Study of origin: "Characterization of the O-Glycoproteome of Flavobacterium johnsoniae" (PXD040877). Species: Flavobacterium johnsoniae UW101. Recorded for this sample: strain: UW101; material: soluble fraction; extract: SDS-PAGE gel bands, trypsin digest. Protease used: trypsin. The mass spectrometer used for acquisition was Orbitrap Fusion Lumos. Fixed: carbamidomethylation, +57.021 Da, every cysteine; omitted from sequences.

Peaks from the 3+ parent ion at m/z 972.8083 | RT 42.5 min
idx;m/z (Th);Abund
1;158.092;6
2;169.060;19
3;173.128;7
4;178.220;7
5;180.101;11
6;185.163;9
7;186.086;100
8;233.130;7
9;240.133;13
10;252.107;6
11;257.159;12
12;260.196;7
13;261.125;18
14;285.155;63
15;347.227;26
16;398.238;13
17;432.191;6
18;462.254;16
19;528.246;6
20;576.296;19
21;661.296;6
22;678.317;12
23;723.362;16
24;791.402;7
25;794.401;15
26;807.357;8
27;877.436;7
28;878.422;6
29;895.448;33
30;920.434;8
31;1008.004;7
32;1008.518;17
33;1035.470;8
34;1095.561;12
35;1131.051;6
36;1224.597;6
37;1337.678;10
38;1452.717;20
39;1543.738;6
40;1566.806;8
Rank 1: ANVLM(ox)LDEPTNHLDLESITAFNN(deam)SLK
Confidence in the match: 0.95
Mods: oxidation on M5 and deamidation on N23
Mass error: -6.6 ppm
Bonds covered: 15 of 25
From protein: Probable ATP-binding protein YbiT (Fjoh_4550, A5FB71)
Location: 457-482
Observed mass: 2915.403 Da
Stretches of unproven order: A1-N2, M5-E8, P9-L13, S17-I18, L25-K26
Fragment assignments: b2 186.086, b3 285.155, y8 895.448, y3 347.227, y13 1452.717, b2-17 169.060, y5 576.296, int(LM(ox)) 261.125, y4 462.254, y6 723.362, y7 794.401, b4 398.238, y10 1095.561, a3 257.159, int(PTNHLD) 678.317, y12 1337.678, y2 260.196, int(LM(ox)-28) 233.130, y18^2+ 1008.004, y8-18 877.436, y11 1224.597, b5-17 528.246, int(NH) 252.107, y8-17 878.422, a2 158.092